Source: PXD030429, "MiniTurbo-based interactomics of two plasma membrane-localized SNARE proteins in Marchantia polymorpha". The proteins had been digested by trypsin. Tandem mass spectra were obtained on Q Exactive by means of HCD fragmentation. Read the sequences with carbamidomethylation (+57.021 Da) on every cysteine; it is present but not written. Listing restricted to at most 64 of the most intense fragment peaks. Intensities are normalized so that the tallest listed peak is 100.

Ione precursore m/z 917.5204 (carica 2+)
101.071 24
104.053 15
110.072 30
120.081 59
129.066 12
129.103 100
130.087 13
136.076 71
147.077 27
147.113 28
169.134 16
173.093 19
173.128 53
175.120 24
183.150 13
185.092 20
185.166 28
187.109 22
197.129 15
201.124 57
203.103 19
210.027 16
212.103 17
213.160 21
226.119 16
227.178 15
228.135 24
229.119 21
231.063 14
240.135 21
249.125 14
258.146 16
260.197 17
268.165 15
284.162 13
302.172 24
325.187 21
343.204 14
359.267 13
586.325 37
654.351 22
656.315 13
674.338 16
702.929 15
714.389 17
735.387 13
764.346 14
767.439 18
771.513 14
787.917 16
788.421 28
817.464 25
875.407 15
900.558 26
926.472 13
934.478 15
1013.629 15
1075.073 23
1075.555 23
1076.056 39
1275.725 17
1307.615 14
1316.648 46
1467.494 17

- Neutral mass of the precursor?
  M = (m/z − 1.00728) × 2 = 1833.026 Da.

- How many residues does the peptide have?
  Peptide length = 16 residues.

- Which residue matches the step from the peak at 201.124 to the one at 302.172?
  The gap comes to 101.048. The residue that fits is threonine (T), residue mass 101.048.

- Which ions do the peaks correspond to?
  120.081 (immonium F) | 129.103 (y1-H2O) | 130.087 (y1-NH3) | 147.113 (y1) | 173.128 (a2) | 201.124 (b2) | 260.197 (y2) | 284.162 (b3-H2O) | 302.172 (b3) | 359.267 (y3) | 656.315 (b6-H2O) | 674.338 (b6) | 771.513 (y7) | 787.917 (b14^2) | 788.421 (b14^2+i) | 817.464 (y14^2) | 900.558 (y8) | 934.478 (b8) | 1013.629 (y9) | 1275.725 (y11)

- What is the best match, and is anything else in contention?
  TVTEKDFLEAVNKVIK
Match confidence: secure, 99%

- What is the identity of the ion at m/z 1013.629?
  The annotation at m/z 1013.629 is y9, which stands for the last 9 residues (LEAVNKVIK), charge 1+.

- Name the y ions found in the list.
  y1, y2, y3, y7, y8, y9, y11 and y14.

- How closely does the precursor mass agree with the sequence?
  We calculate m/z 917.5197, so the error is +0.8 ppm.

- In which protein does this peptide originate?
  AAA+ ATPase domain-containing protein (AXG93_4324s1190, A0A176W1N3), residues 396 to 411.